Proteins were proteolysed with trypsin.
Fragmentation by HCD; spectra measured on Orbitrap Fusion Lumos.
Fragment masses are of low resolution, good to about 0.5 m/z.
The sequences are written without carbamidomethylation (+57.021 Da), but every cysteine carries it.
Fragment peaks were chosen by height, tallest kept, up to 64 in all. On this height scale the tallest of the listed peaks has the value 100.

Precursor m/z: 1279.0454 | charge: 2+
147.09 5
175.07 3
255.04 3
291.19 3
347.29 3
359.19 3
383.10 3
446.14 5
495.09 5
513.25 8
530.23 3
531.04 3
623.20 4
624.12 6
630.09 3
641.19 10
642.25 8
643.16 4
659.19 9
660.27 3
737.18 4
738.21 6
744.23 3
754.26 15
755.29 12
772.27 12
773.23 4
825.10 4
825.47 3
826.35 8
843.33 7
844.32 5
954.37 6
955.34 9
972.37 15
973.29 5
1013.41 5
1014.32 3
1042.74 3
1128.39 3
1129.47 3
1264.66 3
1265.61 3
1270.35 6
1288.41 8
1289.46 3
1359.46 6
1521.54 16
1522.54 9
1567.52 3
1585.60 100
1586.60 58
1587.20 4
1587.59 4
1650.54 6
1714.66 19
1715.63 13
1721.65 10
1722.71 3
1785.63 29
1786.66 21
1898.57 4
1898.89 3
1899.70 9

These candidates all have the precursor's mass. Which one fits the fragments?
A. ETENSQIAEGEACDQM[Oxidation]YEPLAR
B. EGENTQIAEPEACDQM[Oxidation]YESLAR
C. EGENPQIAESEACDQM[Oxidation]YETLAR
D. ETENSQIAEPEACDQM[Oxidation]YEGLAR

Answer: B
Matched b and y fragment ions: 4 for A, 17 for B, 2 for C and 4 for D.

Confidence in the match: almost certain, 99%
Matched peaks:
m/z 175.07: y1 +R
m/z 359.19: y3 +LA
m/z 446.14: y4 +S
m/z 738.21: y6 +YE
m/z 1013.41: y8 +QM[Oxidation]
m/z 1128.39: y9 +D
m/z 1288.41: y10 +C
m/z 1359.46: y11 +A
m/z 1585.60: y13 +PE
m/z 1714.66: y14 +E
m/z 1785.63: y15 +A
m/z 1898.89: y16 +I
m/z 659.19: b6
m/z 772.27: b7 +I
m/z 843.33: b8 +A
m/z 972.37: b9 +E
m/z 1567.52: y13-H2O
m/z 513.25: b5-H2O
m/z 641.19: b6-H2O
m/z 754.26: b7-H2O
m/z 826.35: b8-NH3
m/z 954.37: b9-H2O
m/z 955.34: b9-NH3
m/z 744.23: a7
m/z 660.27: b6 iso1
m/z 773.23: b7 iso1
m/z 844.32: b8 iso1
m/z 973.29: b9 iso1
m/z 1014.32: y8 iso1
m/z 1289.46: y10 iso1
m/z 1586.60: y13 iso1
m/z 1715.63: y14 iso1
m/z 1786.66: y15 iso1